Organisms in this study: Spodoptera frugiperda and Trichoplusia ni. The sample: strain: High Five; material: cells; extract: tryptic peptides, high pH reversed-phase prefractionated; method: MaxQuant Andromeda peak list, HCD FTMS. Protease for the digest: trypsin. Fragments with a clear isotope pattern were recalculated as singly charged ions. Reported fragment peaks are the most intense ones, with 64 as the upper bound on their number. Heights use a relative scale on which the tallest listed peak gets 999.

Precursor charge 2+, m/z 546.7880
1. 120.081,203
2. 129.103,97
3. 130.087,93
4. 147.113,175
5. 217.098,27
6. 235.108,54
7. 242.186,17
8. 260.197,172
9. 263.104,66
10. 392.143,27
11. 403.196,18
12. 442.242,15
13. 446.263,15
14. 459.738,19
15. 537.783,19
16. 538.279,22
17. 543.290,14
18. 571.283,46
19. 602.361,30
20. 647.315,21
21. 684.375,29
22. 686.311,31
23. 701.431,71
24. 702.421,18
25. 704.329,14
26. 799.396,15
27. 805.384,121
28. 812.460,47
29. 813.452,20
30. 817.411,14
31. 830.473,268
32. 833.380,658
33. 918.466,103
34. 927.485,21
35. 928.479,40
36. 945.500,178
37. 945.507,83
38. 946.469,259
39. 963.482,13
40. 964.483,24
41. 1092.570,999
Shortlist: {"FDEVRGEIK": "almost certain, 99%"}
PTMs: none
Precursor error: +0.3 ppm
Backbone bonds with an ion: 8 of 8
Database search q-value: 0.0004
Species: Trichoplusia ni
Peptide ends: one end was not made by the enzyme
Fragment annotation: y1 147.113, y2 260.197, y4 446.263, y5 602.361, y6 701.431, y7 830.473, y8 945.500, b2 263.104, b3 392.143, b5 647.315, b6 704.329, b7 833.380, b8 946.469, y1-18 129.103, y1-17 130.087, y2-18 242.186, y7-18 812.460, y7-17 813.452, y8-18 927.485, y8-17 928.479, a2 235.108, a7 805.384, a8 918.466, prec-18^2 537.783, prec-17^2 538.279, prec 1092.570, internal EVRG 442.242, Imm-F 120.081